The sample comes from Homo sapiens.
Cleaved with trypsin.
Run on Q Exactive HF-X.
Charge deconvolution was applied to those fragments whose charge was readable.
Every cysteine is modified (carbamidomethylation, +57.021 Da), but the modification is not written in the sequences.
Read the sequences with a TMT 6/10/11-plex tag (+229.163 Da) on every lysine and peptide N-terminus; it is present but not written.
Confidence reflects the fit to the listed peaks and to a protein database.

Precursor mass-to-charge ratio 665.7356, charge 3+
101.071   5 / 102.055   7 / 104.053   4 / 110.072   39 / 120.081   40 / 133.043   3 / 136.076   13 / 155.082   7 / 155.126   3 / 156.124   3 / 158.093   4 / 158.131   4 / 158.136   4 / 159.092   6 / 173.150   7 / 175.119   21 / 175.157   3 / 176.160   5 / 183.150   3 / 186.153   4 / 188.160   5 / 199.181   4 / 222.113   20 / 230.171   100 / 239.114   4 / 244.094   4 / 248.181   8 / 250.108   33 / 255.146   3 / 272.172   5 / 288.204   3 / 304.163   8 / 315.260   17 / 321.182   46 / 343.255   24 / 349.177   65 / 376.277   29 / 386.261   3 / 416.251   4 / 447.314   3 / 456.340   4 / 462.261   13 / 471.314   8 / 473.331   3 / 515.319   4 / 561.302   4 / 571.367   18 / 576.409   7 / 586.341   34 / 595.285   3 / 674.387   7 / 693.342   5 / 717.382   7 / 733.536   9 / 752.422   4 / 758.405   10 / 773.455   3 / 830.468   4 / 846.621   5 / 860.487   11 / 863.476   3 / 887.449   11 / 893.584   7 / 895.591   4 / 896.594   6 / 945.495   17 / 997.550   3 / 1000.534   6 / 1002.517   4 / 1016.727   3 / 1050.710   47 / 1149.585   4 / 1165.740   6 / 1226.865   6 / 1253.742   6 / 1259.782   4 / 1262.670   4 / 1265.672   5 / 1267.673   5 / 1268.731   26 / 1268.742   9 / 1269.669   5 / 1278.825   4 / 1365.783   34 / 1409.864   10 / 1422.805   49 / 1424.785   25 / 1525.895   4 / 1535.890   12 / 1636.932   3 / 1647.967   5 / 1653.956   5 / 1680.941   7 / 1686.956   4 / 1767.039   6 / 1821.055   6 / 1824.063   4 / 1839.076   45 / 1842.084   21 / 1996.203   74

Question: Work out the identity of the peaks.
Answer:
376.277 → y1
733.536 → y2
846.621 → y3
1050.710 → y5
1165.740 → y6
1278.825 → y7
1409.864 → y8
343.255 → b1
471.314 → b2
586.341 → b3
717.382 → b4
830.468 → b5
945.495 → b6
1002.517 → b7
1149.585 → b8
1262.670 → b9
315.260 → a1
101.071 → immonium Q
104.053 → immonium M
120.081 → immonium F
230.171 → tag ion

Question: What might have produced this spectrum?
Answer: LQDMLDGFIKK
Estimated probability: 0.99

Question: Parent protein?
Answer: Eukaryotic translation initiation factor 5 (EIF5, P55010), residues 85 to 95.

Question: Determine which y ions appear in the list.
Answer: y1, y2, y3, y5, y6, y7 and y8.

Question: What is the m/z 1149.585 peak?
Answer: You are looking at b8 at m/z 1149.585, which corresponds to the first 8 residues (LQDMLDGF), charge 1+.